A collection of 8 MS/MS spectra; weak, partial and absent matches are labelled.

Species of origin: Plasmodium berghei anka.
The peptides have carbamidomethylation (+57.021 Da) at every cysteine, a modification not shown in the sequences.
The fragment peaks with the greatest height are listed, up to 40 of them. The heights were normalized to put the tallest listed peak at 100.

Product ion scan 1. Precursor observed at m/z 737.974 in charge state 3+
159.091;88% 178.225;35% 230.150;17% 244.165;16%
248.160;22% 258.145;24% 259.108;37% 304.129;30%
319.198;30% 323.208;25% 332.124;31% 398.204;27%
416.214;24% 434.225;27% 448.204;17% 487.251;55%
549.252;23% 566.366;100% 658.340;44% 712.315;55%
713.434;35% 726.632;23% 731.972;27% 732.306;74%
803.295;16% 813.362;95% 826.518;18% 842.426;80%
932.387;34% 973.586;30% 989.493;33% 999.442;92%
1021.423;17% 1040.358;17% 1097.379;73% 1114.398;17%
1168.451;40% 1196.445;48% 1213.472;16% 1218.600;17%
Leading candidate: no confident match
Measured neutral mass: 2210.900 Da

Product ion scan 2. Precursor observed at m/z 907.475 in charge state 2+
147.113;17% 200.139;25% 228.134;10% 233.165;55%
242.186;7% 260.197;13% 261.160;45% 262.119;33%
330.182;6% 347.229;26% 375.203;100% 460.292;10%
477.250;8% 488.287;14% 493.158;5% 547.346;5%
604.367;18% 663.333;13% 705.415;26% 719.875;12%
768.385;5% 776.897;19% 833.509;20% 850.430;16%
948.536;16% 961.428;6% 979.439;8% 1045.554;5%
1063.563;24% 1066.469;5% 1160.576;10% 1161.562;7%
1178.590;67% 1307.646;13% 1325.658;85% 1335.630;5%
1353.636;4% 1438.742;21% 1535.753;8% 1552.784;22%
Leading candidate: unidentified
Measured neutral mass: 1812.935 Da

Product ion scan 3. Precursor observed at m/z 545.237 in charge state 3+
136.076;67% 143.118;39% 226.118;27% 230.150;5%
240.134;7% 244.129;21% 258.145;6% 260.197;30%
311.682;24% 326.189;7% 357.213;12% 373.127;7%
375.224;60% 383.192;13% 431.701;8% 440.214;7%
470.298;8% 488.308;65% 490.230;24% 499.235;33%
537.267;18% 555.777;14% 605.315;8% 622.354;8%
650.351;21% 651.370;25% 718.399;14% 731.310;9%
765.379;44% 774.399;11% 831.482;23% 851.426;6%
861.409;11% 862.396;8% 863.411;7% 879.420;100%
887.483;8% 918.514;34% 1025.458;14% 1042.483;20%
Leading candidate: none found
Measured neutral mass: 1632.689 Da

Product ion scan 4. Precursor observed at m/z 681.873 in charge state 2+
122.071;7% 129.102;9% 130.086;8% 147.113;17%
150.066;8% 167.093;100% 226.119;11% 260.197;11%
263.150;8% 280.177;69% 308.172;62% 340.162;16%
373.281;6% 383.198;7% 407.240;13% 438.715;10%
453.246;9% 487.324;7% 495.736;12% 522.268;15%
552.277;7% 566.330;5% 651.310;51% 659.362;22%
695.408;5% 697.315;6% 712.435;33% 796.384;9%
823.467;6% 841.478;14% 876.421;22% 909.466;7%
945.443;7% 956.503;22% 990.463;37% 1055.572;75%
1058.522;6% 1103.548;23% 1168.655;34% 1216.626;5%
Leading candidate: unidentified
Measured neutral mass: 1361.731 Da

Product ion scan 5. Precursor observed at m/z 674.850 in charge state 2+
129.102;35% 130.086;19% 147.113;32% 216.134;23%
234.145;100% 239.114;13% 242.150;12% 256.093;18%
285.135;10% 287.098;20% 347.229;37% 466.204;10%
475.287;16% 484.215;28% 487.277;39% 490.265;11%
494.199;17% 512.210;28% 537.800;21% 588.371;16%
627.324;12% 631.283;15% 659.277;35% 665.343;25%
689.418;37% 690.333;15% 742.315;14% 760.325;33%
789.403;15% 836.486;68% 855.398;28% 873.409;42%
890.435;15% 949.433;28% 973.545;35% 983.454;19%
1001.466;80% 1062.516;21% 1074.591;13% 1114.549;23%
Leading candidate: unassigned
Measured neutral mass: 1347.685 Da

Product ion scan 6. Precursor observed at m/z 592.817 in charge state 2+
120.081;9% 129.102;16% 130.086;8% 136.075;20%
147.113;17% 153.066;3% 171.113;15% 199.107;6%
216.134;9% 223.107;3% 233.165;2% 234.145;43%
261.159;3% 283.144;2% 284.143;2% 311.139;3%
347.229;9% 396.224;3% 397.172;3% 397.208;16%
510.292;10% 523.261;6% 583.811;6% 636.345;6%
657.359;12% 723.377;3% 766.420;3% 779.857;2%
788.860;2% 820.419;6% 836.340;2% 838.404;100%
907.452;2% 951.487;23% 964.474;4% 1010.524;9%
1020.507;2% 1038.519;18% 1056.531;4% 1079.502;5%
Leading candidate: unidentified
Measured neutral mass: 1183.619 Da

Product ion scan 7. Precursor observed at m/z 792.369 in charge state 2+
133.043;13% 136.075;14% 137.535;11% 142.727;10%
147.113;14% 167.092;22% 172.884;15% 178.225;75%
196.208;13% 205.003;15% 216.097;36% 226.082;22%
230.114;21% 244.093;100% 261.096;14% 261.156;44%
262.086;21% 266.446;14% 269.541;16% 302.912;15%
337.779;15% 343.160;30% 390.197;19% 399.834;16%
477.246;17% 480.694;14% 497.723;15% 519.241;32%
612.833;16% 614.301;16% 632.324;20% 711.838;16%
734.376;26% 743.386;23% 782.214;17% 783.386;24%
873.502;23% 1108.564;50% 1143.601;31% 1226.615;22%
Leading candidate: NEVS(ph)SNKLIEENK
Probability: 55%
Next best: NEVSS(ph)NKLIEENK (prob. 40%)
The doubt is over which residue is modified.
Measured neutral mass: 1582.723 Da
Fragment ions, assuming the first:
b2+: 244.093
y2+: 261.156
a2+: 216.097
y4+: 519.241
y10-H3PO4+: 1143.601
b3+: 343.160
p-H3PO4++: 743.386
y7+: 873.502
b2-H2O+: 226.082
y5+: 632.324
y3+: 390.197
y1+: 147.113

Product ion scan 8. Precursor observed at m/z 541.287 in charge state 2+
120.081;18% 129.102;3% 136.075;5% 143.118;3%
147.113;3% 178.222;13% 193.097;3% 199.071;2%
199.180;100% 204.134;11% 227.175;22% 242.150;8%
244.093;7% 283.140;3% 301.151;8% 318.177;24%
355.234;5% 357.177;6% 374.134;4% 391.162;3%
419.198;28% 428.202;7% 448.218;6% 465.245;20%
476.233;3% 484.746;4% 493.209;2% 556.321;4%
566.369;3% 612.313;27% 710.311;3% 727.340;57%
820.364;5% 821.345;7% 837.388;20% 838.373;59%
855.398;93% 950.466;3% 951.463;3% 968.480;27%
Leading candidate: no reliable match
Measured neutral mass: 1080.559 Da